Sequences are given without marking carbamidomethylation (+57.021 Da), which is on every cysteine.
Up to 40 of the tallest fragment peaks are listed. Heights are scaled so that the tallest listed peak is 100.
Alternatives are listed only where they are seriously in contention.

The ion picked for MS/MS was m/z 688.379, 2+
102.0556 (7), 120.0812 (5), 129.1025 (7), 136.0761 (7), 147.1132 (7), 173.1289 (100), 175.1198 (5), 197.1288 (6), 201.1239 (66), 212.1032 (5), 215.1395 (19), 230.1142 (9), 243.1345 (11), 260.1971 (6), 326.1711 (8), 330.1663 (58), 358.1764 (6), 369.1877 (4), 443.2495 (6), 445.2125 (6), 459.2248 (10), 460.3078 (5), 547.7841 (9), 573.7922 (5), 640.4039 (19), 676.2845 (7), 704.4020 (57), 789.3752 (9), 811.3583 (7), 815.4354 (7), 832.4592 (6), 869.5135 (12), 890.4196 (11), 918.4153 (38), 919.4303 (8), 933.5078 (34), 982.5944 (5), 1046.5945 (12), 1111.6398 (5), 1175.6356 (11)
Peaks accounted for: y1 +K (147.1132), y2 +L (260.1971), y6 (704.4020), y7 +Q (832.4592), y8 +T (933.5078), y9 +I (1046.5945), y10 +E (1175.6356), b2 +SI (201.1239), b3 +E (330.1663), b4 +I (443.2495), y1-H2O (129.1025), y6-CH4SO (640.4039), y7-NH3 (815.4354), y8-CH4SO (869.5135), y9-CH4SO (982.5944), y10-CH4SO (1111.6398), a2 (173.1289), int. IT-H2O (197.1288), int. TQ-H2O (212.1032), int. IT (215.1395), int. TQ (230.1142), int. IE (243.1345), int. PM[+15.9949]TV (445.2125), E immonium (102.0556)
Likeliest peptide: SIEITQPM[+15.9949]TVLK
ID confidence: 0.99
Other candidates: none in contention
Calculated mass: 1374.7429 Da
Cleavages seen: 7 of 11
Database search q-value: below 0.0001
Protein: Uncharacterized protein (Esi_0143_0009, D7FKB3)
Location: 189-200
Taxon: Ectocarpus siliculosus

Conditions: Sample from Ectocarpus siliculosus. Experimental condition: strain: Ec32; material: histones from isolated nuclei; extract: acid-extracted histones, SDS-PAGE gel band, protease digest. The digestion used trypsin. Spectra were recorded on Q Exactive HF-X using HCD fragmentation.